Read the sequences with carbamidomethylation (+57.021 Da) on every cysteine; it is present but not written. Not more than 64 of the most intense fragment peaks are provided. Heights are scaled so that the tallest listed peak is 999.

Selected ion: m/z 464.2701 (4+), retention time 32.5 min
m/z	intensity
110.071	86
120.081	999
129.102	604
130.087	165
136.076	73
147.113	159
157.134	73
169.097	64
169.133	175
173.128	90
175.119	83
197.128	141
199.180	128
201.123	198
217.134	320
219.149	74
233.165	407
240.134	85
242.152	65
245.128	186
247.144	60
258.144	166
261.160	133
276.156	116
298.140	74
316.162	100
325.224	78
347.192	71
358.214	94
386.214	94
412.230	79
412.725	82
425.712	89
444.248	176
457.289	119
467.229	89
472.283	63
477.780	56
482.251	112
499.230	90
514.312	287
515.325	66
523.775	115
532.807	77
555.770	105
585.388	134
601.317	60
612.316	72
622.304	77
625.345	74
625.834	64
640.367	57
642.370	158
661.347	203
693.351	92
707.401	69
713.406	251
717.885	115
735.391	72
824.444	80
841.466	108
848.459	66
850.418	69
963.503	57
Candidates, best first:
- FLKPVISDIQAQGPGRK, very strong
Modified residues: none
Molecular formula: C84H140N24O23
Precursor mass error: -0.6 ppm
Explained intensity: 44%
Cleavages seen: 8 of 16
Order not fixed by the main ion series: F1-L2, K3-D8, P14-R16
Peak labels:
- 147.113: y1
- 457.289: y4
- 514.312: y5
- 642.370: y6
- 713.406: y7
- 841.466: y8
- 477.780: y9^2+
- 261.160: b2
- 129.102: y1-H2O
- 130.087: y1-NH3
- 625.345: y6-NH3
- 824.444: y8-NH3
- 412.725: y8-NH3^2+
- 233.165: a2
- 325.224: internal-KPV
- 120.081: immonium F

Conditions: The sample: run type: standard. Tandem mass spectra were obtained by HCD. Source: synthetic peptides.